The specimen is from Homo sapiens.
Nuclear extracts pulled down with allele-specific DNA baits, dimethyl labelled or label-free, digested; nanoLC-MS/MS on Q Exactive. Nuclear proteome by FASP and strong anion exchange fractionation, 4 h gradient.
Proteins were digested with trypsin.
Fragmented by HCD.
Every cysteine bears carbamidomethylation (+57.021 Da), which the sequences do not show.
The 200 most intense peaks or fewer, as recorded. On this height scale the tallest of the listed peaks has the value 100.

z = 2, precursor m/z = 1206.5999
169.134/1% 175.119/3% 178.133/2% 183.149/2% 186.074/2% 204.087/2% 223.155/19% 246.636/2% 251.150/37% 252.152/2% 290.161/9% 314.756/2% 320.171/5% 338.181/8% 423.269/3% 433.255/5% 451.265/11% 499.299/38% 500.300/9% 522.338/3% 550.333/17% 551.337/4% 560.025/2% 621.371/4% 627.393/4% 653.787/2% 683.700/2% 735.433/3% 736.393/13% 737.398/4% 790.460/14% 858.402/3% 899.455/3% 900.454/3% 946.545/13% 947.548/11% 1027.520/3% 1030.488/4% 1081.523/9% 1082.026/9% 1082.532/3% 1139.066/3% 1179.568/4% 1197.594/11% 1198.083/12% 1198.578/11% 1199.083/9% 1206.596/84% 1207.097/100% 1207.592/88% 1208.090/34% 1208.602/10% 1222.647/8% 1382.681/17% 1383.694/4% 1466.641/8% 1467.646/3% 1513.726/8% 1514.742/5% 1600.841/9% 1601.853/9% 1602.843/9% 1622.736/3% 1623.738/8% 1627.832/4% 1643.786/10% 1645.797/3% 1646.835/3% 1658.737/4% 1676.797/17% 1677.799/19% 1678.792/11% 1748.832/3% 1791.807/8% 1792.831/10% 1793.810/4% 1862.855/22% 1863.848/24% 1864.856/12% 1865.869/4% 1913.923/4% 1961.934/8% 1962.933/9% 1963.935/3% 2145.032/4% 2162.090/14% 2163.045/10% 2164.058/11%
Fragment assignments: y1 175.119, y4 499.299, y5 627.393, y6 790.460, y8 946.545, y10 1222.647, y11 1382.681, y12 1513.726, y13 1676.797, y14 1791.807, y15 1862.855, y16 1961.934, y18²⁺ 1081.523, b2 251.150, b3 338.181, b4 451.265, b5 550.333, b6 621.371, b7 736.393, b8 899.455, b9 1030.488, b12 1466.641, b14 1622.736, y18-NH3 2145.032, b3-H2O 320.171, b4-H2O 433.255, a2 223.155, a4 423.269, a5 522.338, precursor-H2O²⁺ 1197.594, precursor²⁺ 1206.596, b2 13C 252.152, y4 13C 500.300, b5 13C 551.337, b7 13C 737.398, b8 13C 900.454, y8 13C 947.548, y18²⁺ 13C 1082.026, y18²⁺ 13C2 1082.532, precursor²⁺ 13C 1207.097, precursor²⁺ 13C2 1207.592, precursor²⁺ 13C3 1208.090, y11 13C 1383.694, b12 13C 1467.646, y12 13C 1514.742, y13 13C 1677.799, y13 13C2 1678.792, y15 13C 1863.848, y15 13C2 1864.856, y15 13C3 1865.869, y16 13C 1962.933, y16 13C2 1963.935
Matches:
#1 HLSLVADYMCFEGVYKPLNR (secure, 99%)
Modifications: only the fixed ones
Chemical formula: C109H166N28O30S2
Precursor mass error: +3.6 ppm
Bonds covered: 14 of 19
Stretches of unproven order: H1-L2, F11-E12, G13-V14, P17-N19